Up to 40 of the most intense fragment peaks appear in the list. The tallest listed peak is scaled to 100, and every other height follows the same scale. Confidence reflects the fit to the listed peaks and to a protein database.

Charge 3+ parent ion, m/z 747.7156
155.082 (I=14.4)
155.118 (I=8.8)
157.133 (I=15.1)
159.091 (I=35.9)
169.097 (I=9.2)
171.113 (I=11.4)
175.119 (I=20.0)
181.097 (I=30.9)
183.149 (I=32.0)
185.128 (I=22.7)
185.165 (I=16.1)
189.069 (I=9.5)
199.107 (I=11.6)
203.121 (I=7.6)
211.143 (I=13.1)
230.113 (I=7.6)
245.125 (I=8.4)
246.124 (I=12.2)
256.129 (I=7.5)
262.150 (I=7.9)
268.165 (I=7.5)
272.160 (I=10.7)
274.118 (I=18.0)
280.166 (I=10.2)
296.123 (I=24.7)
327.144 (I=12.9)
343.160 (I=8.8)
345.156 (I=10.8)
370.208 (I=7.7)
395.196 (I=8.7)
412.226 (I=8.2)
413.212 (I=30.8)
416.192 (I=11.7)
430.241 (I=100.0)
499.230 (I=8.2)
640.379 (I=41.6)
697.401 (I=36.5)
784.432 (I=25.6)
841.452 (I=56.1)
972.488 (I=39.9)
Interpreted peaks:
175.119 → y1
262.150 → y2
430.241 → y4
640.379 → y6
697.401 → y7
784.432 → y8
841.452 → y9
185.128 → b2
272.160 → b3
245.125 → y2-NH3
412.226 → y4-H2O
413.212 → y4-NH3
157.133 → a2
155.082 → int. GP
169.097 → int. PA
183.149 → int. PI-CO
189.069 → int. MG
211.143 → int. PI
230.113 → int. TAG
246.124 → int. SW-CO
256.129 → int. PAS
268.165 → int. GPI
274.118 → int. SW
327.144 → int. ASW-H2O
343.160 → int. AGVD
345.156 → int. ASW
416.192 → int. ASWA
159.091 → W immonium
Shortlist:
- IASWATAGVDPSLMGSGPIPASR (90%)
Molecular formula: C98H157N27O31S | Explained intensity: 76% | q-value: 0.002 | Order not shown by the fragments: I1-A2, W4-M14, P18-I19, P20-A21

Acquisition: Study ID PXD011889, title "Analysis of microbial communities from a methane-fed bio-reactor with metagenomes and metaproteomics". Recorded for this sample: organism: bioreactor microbial community (Methylocystis, Pseudoxanthomonas, Meiothermus); treatment: methane with selenate as electron acceptor. Digest: trypsin. Fragment spectra were generated by HCD and measured on Q Exactive Plus.